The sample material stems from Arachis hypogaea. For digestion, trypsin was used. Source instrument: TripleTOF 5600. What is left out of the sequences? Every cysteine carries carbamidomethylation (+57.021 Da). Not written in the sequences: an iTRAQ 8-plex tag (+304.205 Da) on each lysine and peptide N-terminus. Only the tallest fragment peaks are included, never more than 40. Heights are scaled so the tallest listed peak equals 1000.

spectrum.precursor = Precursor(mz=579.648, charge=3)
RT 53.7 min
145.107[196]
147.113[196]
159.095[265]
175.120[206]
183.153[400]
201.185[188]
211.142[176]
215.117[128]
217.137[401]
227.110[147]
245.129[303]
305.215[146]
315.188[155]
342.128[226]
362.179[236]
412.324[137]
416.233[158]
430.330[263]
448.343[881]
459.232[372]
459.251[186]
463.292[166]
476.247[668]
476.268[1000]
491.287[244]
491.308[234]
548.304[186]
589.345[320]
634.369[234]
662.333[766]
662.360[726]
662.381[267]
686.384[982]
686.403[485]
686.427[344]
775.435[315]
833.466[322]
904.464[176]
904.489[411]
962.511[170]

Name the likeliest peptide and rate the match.
WGNIEFPLPFGR 0.99

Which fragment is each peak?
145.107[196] ?
147.113[196] ?
159.095[265] ?
175.120[206] y1
183.153[400] ?
201.185[188] ?
211.142[176] int. PL
215.117[128] y2-NH3
217.137[401] ?
227.110[147] ?
245.129[303] int. FP
305.215[146] intact tag
315.188[155] ?
342.128[226] ?
362.179[236] y3-NH3
412.324[137] ?
416.233[158] ?
430.330[263] ?
448.343[881] ?
459.232[372] y4-NH3
459.251[186] ?
463.292[166] a1
476.247[668] ?
476.268[1000] y4
491.287[244] b1
491.308[234] ?
548.304[186] b2
589.345[320] y5
634.369[234] a3
662.333[766] ?
662.360[726] b3
662.381[267] ?
686.384[982] ?
686.403[485] y6
686.427[344] ?
775.435[315] b4
833.466[322] y7
904.464[176] ?
904.489[411] b5
962.511[170] y8

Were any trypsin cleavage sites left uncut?
There are none.

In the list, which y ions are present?
y1, y4, y5, y6, y7 and y8.

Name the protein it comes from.
ATP citrate synthase (Ahy_A06g027290, A0A445CN78), residues 230 to 241; the same sequence is also encoded elsewhere (other genes: 1).

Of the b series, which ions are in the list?
b1, b2, b3, b4 and b5.